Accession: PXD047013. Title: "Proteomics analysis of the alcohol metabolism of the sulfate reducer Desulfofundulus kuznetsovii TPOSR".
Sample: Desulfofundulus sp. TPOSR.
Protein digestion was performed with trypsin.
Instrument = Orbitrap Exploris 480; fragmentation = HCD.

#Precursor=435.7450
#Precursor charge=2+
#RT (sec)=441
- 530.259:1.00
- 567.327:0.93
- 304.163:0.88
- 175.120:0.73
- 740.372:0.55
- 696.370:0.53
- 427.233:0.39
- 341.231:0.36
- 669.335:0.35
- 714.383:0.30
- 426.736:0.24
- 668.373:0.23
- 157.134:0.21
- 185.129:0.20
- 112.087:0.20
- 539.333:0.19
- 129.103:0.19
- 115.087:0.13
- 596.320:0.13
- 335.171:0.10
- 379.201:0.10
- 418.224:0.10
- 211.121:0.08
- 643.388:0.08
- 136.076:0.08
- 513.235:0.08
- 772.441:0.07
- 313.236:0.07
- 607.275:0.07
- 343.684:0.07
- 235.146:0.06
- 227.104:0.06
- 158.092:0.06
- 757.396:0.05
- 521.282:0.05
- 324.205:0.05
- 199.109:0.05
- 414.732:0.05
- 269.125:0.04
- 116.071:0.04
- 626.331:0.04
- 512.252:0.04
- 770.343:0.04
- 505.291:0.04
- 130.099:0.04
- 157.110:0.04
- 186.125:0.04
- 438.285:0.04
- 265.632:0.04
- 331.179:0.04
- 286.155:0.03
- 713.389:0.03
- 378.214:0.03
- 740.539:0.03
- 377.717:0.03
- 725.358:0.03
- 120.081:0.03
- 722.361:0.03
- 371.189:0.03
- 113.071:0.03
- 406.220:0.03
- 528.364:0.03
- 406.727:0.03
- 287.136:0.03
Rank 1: LARPEER
Assignment confidence: 98%
Formula: C36H63N13O12; Precursor error: +4.1 ppm; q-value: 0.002; Neutral mass: 869.475 Da; Order not shown by the fragments: none
Annotation: y1 at 175.120, y2 at 304.163, y4 at 530.259, y4²⁺ at 265.632, y5²⁺ at 343.684, y6 at 757.396, y6²⁺ at 379.201, b2 at 185.129, b3 at 341.231, b4 at 438.285, b5 at 567.327, b6 at 696.370, y1-H2O at 157.110, y1-NH3 at 158.092, y2-H2O at 286.155, y2-NH3 at 287.136, y4-H2O at 512.252, y4-NH3 at 513.235, y5-NH3 at 669.335, y5-NH3²⁺ at 335.171, y6-NH3 at 740.372, b3-NH3 at 324.205, a2 at 157.134, a3 at 313.236, a5 at 539.333, a6 at 668.373, precursor-H2O²⁺ at 426.736, precursor-NH3²⁺ at 427.233, int PE-CO at 199.109, int PE at 227.104, Imm-R-NH3 at 112.087